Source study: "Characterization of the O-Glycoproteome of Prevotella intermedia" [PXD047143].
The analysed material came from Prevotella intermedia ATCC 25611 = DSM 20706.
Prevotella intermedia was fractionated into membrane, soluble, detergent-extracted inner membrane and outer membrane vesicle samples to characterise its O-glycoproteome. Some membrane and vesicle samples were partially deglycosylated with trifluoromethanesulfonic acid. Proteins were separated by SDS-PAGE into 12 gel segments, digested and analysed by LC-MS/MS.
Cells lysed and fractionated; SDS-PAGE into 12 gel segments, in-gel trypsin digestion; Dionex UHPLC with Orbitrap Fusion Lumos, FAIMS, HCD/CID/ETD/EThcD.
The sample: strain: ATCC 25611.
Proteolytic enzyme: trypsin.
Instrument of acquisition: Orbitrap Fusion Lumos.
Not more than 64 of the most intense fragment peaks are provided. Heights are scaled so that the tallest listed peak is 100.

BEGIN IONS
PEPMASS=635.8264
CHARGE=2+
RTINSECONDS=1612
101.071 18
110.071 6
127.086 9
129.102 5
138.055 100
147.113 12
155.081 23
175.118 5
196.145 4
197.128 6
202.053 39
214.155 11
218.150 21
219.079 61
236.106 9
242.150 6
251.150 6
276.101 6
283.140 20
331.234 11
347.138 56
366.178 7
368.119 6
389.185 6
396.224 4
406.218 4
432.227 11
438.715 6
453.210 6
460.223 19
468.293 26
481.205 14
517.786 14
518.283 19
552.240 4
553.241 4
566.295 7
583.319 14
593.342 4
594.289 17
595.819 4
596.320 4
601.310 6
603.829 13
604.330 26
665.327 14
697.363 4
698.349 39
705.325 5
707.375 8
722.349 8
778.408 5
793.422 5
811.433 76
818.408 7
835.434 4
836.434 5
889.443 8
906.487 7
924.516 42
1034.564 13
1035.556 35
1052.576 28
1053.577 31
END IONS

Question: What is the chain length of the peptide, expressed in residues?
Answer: Residue count: 11.

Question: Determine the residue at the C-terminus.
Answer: Lysine, written K.

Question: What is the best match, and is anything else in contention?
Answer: {"AM(+15.99)QIIDN(+0.98)HLAK": "very strong"}

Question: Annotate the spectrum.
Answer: 101.071 is Q immonium | 110.071 is H immonium | 129.102 is y_1-18 | 147.113 is y_1 | 155.081 is b_2-64 | 214.155 is QI-28 internal | 218.150 is y_2 | 219.079 is b_2 | 242.150 is QI internal | 251.150 is HL internal | 276.101 is M(+15.99)Q internal | 283.140 is b_3-64 | 331.234 is y_3 | 347.138 is b_3 | 366.178 is N(+0.98)HL internal | 368.119 is DN(+0.98)H internal | 389.185 is M(+15.99)QI internal | 396.224 is b_4-64 | 406.218 is y_7^2 | 432.227 is a_4 | 460.223 is b_4 | 468.293 is y_4 | 481.205 is IDN(+0.98)H internal | 517.786 is y_9-18^2 | 518.283 is y_9-17^2 | 566.295 is y_5-17 | 583.319 is y_5 | 603.829 is p-64^2 | 698.349 is y_6 | 793.422 is y_7-18 | 811.433 is y_7 | 924.516 is y_8 | 1034.564 is y_9-18 | 1035.556 is y_9-17 | 1052.576 is y_9 | 1053.577 is y_9 iso1

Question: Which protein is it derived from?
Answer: TPR domain protein (CUB97_02315, A0A0S3UIL2), residues 276 to 286 (other genes whose proteins hold it: 10).

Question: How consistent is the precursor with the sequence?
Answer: The calculated m/z equals 635.8266; accordingly, the error equals -0.4 ppm.